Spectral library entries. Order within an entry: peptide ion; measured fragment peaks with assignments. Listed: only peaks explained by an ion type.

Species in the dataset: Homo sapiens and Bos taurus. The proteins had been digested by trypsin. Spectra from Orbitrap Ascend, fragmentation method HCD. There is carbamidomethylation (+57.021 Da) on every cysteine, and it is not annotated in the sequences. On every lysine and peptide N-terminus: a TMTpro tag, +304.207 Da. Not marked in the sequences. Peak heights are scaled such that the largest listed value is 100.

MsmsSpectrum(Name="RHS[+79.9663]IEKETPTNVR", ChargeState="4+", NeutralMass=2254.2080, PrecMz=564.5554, mass=np.array([158.0911, 175.1176, 231.1599, 274.1871, 291.1750, 299.6896, 305.2130, 334.1995, 390.7395, 455.2615, 461.3123, 540.0609, 540.3115, 586.3274, 624.8591, 680.8733, 687.3741, 689.3805, 689.8838, 745.9223, 746.4211, 780.4380, 780.9364]), relInt=np.array([1, 10, 3, 1, 1, 2, 2, 7, 2, 2, 2, 87, 100, 4, 3, 1, 4, 2, 2, 2, 3, 2, 3]), assignment=["y1-NH3", "y1", "b1++", "y2", "b2-NH3++", "b2++", "tag ion", "b3-H3PO4++", "b4-H3PO4++", "b5-H3PO4++", "b1", "precursor-H3PO4++++", "precursor-H3PO4++++ isotope", "y5", "y8++", "y9-NH3++", "y6", "y9++", "y9++ isotope", "y10++", "y10++ isotope", "y11-H3PO4++", "y11-H3PO4++ isotope"])
Reliability: very strong

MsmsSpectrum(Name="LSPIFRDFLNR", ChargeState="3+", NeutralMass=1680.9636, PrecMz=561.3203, mass=np.array([175.1168, 272.1362, 305.2122, 418.2941, 487.3099, 505.3233, 509.8164, 549.3016, 555.6498, 567.3351, 640.8649, 664.3307, 754.4231, 950.4713]), relInt=np.array([100, 21, 23, 30, 28, 59, 18, 66, 46, 50, 26, 28, 33, 34]), assignment=["y1", "y2-NH3", "tag ion", "b1", "b2-H2O", "b2", "b6++", "y4", "precursor-NH3+++", "b7++", "b8++", "y5", "b10++", "y7-NH3"])
Reliability: very strong